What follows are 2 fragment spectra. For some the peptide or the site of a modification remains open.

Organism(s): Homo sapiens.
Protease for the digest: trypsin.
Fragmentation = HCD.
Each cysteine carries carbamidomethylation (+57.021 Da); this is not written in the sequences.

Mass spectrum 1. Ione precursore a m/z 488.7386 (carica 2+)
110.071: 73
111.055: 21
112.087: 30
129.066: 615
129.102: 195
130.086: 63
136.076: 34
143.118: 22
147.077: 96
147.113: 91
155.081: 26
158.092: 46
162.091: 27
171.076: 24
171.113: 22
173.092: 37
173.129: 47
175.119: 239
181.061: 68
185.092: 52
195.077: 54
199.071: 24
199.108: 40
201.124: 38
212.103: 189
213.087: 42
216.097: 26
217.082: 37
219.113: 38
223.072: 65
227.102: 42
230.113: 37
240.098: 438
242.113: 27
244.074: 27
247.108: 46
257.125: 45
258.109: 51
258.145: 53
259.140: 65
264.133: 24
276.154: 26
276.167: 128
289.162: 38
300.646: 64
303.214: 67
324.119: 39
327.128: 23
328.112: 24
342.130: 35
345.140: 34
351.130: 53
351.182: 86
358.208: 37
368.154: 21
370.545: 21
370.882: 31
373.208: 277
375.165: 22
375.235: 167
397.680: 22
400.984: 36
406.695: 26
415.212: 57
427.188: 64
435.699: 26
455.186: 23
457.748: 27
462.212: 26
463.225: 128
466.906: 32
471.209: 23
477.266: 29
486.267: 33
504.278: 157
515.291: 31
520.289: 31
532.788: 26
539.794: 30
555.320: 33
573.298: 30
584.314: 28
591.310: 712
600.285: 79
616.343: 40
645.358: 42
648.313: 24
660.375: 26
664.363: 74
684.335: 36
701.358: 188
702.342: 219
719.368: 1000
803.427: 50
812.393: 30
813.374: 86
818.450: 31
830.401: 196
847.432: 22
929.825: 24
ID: (ac)-SQQSEVTR, high
Fragment annotation:
175.12 → y1
276.17 → y2
375.24 → y3
504.28 → y4
591.31 → y5
719.37 → y6
847.43 → y7
258.11 → b2
158.09 → y1-NH3
259.14 → y2-NH3
358.21 → y3-NH3
486.27 → y4-H2O
573.30 → y5-H2O
701.36 → y6-H2O
702.34 → y6-NH3
351.18 → y6-H2O++
830.40 → y7-NH3
415.21 → y7-H2O++
240.10 → b2-H2O
368.15 → b3-H2O
455.19 → b4-H2O
230.11 → a2
173.13 → int. VT-CO
199.07 → int. SE-H2O
201.12 → int. VT
216.10 → int. QS
217.08 → int. SE
257.13 → int. QQ
327.13 → int. QSE-H2O
345.14 → int. QSE
112.09 → imm(R-NH3)

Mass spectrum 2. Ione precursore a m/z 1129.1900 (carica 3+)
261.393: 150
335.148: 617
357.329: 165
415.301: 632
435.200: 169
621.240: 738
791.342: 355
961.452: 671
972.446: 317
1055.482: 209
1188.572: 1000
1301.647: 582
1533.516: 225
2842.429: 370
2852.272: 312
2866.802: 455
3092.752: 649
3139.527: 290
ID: GHTELDTAFMYSDGQSETILGGLGLGLGGGDCR isolated at M+1, low
Fragment annotation:
335.15 → y2
621.24 → y6
791.34 → y8
961.45 → y10
1188.57 → y13
1301.65 → y14
972.45 → b9